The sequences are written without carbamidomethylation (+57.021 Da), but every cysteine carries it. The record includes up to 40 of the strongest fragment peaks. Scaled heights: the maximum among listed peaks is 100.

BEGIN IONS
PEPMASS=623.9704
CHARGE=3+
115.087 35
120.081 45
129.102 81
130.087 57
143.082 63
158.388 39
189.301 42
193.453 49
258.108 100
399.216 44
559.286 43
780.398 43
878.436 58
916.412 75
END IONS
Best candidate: AADLVDALGQENNPEWK
ID confidence: good, 90%
Close rivals: -
Precursor error: -0.6 ppm | Matched intensity: 59% | Backbone bonds with an ion: 4 of 16 | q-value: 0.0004 | Observed mass: 1868.889 Da | Residues the ladder does not order: L4-Q10, E11-N13, P14-K17
Fragment matches: a2 115.087 | y1-H2O 129.102 | y1-NH3 130.087 | b2 143.082 | b3 258.108 | y4 559.286 | y7 916.412

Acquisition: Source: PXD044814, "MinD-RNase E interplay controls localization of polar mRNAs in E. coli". The sample under study is from Escherichia coli. Sample conditions: strain: chi1488 (minicell-producing); material: minicells (cell poles); extract: anti-GFP pull-down of MS2-GFP-bound RNA, on-bead tryptic digest. Protease for the digest: trypsin. Run on Q Exactive Plus. Where isotope peaks gave a fragment's charge, it was converted to its singly charged m/z.